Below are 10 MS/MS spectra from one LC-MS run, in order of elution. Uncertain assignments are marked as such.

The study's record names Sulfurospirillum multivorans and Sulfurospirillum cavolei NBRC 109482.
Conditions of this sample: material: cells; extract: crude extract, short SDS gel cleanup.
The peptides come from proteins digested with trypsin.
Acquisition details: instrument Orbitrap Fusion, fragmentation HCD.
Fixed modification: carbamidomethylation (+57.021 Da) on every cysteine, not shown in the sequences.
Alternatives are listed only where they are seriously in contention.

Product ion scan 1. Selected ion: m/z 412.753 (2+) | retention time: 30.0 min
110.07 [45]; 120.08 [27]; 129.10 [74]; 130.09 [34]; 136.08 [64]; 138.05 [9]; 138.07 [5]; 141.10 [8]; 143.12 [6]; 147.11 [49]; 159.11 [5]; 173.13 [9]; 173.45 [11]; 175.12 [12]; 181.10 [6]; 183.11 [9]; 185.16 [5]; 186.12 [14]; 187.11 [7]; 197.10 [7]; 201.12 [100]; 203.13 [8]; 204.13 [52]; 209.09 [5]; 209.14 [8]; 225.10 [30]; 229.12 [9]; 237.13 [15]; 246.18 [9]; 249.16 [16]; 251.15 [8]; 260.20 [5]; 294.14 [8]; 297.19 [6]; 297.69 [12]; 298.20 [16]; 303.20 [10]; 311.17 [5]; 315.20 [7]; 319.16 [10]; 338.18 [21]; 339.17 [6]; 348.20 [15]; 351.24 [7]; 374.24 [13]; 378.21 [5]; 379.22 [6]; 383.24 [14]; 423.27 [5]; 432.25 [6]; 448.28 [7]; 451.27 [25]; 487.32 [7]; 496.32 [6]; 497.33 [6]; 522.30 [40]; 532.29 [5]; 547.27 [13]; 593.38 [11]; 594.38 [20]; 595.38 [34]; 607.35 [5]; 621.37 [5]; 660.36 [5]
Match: VTHAVLGK - very low, 35%
Fragment ions:
- 147.11: y1
- 204.13: y2
- 487.32: y5
- 201.12: b2
- 338.18: b3
- 621.37: b6
- 129.10: y1-H2O
- 130.09: y1-NH3
- 186.12: y2-H2O
- 187.11: y2-NH3
- 183.11: b2-H2O
- 173.13: a2
- 593.38: a6
- 110.07: H immonium

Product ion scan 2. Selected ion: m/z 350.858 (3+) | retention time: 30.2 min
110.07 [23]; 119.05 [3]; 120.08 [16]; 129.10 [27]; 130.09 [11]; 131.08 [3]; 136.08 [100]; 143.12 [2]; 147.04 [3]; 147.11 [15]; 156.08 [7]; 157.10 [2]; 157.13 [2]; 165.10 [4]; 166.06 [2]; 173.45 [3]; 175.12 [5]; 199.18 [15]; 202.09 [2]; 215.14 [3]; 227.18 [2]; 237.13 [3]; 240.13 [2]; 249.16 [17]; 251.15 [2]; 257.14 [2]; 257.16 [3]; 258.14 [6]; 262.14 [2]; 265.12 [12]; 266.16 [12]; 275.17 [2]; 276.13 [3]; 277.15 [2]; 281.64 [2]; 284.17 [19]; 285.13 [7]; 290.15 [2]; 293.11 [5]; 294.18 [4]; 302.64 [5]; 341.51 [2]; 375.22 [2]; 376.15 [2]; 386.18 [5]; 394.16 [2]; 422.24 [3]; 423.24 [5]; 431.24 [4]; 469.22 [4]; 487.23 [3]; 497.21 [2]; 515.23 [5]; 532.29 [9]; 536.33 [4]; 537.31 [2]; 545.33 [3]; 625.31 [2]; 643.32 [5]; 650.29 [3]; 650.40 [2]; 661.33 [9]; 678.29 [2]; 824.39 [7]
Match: IIYETFHK - fairly high, 95%
Fragment ions:
- 147.11: y1
- 284.17: y2
- 431.24: y3
- 532.29: y4
- 661.33: y5
- 824.39: y6
- 227.18: b2
- 129.10: y1-H2O
- 130.09: y1-NH3
- 266.16: y2-H2O
- 643.32: y5-H2O
- 199.18: a2
- 249.16: int(IY-CO)
- 257.14: int(FH-CO)
- 265.12: int(YE-CO)
- 277.15: int(IY)
- 285.13: int(FH)
- 293.11: int(YE)
- 376.15: int(YET-H2O)
- 386.18: int(TFH)
- 394.16: int(YET)
- 515.23: int(ETFH)
- 110.07: H immonium
- 120.08: F immonium
- 136.08: Y immonium

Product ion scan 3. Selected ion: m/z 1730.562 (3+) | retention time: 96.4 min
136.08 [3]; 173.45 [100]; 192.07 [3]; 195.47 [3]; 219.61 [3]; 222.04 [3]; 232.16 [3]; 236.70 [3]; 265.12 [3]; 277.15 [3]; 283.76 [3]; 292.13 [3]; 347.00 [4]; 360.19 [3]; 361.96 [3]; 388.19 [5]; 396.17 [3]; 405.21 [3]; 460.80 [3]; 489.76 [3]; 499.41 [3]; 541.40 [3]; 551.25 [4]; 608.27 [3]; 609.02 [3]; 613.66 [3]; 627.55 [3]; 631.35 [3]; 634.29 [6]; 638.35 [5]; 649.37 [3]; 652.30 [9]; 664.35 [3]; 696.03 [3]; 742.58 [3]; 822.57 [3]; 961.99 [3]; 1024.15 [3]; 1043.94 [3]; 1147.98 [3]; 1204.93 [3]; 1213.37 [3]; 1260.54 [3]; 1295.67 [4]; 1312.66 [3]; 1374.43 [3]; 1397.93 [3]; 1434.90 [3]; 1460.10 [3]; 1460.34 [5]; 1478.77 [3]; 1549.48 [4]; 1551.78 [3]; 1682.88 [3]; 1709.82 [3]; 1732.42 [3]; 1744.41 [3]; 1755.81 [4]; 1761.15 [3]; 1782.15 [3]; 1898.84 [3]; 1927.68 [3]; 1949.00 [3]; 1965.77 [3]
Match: not identified

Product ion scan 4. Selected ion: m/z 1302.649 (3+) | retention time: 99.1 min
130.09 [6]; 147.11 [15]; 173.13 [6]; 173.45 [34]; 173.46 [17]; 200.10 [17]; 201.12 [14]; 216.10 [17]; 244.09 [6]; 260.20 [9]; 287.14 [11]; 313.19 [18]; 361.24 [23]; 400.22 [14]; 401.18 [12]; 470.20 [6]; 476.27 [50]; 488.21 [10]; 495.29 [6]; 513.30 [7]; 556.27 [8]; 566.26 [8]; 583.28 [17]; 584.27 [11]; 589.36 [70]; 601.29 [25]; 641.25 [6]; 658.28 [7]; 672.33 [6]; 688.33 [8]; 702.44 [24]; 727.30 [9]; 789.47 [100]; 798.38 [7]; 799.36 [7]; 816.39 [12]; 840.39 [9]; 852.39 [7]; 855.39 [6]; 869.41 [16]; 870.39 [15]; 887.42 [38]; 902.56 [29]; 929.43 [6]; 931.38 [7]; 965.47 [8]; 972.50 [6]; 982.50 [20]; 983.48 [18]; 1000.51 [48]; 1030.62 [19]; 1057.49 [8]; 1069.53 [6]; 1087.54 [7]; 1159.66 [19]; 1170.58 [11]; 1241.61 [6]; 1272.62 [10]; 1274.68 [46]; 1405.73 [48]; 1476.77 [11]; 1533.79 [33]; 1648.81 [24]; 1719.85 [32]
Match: unknown

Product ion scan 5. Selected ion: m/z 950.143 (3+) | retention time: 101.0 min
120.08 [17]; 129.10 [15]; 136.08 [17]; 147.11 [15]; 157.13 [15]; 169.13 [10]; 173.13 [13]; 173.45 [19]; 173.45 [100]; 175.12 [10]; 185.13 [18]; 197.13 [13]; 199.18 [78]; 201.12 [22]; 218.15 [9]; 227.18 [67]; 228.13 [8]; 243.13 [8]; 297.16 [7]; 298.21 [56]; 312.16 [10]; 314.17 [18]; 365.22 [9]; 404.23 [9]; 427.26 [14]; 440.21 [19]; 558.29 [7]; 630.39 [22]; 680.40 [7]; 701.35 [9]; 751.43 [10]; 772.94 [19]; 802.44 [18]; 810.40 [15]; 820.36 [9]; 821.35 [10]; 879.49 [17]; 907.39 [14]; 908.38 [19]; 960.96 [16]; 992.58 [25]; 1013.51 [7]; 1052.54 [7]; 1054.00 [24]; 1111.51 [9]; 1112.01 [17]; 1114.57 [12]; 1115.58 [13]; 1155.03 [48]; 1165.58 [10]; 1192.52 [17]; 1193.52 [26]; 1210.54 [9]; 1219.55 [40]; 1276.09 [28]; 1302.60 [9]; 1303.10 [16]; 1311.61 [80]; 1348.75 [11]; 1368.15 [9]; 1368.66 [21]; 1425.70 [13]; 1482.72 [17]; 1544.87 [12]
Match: LGLGVSQSKEDGKCPM[Oxidation]YGIVNVDHTK - low, 45%; or LLGGVSQSKEDGKCPM[Oxidation]YGIVNVDHTK - very low, 5%
The order of two neighbouring residues is in doubt.
Fragment ions (best match):
- 147.11: y1
- 1054.00: y18^2
- 1368.15: y25^2
- 1114.57: b11
- 129.10: y1-H2O
- 136.08: Y immonium
- 1115.58: b11 isotope
- 1368.66: y25^2 isotope

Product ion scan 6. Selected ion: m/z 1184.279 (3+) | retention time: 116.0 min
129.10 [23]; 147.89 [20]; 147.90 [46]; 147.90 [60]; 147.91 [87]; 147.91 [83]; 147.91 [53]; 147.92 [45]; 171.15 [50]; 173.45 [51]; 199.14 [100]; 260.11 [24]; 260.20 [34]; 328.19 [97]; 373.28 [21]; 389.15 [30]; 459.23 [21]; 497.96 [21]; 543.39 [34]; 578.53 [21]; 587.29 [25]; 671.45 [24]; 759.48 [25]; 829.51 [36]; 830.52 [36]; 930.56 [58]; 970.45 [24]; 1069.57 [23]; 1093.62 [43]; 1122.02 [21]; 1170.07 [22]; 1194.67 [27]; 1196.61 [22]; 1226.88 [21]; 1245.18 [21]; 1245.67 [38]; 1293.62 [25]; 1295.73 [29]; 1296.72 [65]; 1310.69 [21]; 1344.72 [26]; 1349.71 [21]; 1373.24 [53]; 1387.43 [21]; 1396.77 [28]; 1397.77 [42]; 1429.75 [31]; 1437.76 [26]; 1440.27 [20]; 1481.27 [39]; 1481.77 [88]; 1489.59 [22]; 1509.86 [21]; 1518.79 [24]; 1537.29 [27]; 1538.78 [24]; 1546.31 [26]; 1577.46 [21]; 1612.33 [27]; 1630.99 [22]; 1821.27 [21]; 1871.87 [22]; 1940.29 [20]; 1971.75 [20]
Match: unidentified
Seems to contain ions of: VVEMQSEGGAAGTVHGSLQAGALTTTYTASQGLLLK, charge 3, m/z 1182.94; its peaks: b2 199.14, y2 260.20, b3 328.19, y3 373.28, b4 459.23, y5 543.39, b5 587.29, y6 671.45, y8 829.51, y9 930.56, y10 1093.62, y11 1194.67, y12 1295.73, y13 1396.77, y14 1509.86

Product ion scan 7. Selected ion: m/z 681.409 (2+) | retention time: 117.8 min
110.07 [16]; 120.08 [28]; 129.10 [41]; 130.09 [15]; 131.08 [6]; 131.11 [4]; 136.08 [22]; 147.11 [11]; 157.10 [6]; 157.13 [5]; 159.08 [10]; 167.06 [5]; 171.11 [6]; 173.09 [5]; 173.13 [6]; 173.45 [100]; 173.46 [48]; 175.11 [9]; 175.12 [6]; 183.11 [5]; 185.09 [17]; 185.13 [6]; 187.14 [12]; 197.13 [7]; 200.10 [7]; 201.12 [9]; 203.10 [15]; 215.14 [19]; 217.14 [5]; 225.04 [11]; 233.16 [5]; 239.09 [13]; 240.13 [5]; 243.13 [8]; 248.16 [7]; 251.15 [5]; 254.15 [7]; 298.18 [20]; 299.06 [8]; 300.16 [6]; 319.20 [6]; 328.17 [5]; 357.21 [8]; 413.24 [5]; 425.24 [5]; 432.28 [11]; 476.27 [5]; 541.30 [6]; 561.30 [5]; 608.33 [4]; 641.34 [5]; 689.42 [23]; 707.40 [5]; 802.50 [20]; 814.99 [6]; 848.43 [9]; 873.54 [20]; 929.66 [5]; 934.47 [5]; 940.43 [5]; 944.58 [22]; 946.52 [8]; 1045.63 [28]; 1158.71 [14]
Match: no reliable match

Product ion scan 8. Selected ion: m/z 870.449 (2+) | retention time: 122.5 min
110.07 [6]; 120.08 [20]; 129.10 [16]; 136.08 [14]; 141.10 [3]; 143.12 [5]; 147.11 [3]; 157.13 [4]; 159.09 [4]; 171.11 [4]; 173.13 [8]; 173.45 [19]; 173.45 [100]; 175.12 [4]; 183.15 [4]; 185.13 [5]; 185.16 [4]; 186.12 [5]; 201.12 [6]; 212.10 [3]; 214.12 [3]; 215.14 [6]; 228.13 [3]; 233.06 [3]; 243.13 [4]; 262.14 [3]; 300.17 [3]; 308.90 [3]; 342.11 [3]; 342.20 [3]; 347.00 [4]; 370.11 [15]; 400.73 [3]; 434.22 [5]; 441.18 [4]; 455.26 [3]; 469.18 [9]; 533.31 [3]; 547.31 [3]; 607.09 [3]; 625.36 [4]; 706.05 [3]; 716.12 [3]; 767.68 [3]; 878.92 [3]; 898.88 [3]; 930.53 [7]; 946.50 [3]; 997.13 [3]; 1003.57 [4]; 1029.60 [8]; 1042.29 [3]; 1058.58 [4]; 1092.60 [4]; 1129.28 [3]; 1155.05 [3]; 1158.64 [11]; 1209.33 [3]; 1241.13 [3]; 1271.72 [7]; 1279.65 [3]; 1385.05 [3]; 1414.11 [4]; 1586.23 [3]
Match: no peptide assigned

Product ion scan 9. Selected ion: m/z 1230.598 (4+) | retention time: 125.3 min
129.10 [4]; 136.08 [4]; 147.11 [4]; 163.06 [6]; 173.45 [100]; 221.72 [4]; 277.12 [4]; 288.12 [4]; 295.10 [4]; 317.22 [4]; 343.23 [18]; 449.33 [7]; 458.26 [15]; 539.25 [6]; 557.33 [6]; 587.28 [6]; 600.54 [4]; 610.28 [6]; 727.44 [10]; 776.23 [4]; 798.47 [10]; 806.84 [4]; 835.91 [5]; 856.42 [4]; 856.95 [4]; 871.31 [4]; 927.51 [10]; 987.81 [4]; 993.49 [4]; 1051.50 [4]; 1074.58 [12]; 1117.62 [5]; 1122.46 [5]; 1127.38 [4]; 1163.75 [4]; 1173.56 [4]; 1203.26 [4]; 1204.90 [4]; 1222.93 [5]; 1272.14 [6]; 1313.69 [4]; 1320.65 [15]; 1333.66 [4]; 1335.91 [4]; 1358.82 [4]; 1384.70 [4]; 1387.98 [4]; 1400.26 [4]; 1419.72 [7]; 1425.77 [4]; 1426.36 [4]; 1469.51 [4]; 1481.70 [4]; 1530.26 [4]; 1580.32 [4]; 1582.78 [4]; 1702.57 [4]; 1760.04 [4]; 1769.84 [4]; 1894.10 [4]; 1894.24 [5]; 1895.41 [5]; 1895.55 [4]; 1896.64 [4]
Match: none found

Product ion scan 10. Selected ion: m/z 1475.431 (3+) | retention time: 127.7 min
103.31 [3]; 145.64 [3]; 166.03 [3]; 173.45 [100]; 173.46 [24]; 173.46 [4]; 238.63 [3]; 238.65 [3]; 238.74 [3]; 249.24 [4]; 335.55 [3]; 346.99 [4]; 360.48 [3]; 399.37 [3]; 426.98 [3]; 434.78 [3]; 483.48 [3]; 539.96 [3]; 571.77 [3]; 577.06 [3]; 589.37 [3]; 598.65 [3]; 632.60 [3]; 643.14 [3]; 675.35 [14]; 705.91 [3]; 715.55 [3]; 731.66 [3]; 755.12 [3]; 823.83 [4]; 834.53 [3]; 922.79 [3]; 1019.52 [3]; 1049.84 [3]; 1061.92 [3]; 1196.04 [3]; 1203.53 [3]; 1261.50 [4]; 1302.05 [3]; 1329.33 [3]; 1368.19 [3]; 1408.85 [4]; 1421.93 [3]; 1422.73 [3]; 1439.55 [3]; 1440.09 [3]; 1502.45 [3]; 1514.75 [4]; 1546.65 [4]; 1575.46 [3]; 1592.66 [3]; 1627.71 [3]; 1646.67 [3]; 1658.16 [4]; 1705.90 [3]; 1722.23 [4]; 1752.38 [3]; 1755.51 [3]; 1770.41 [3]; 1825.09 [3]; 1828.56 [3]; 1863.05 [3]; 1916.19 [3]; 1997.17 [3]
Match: no reliable match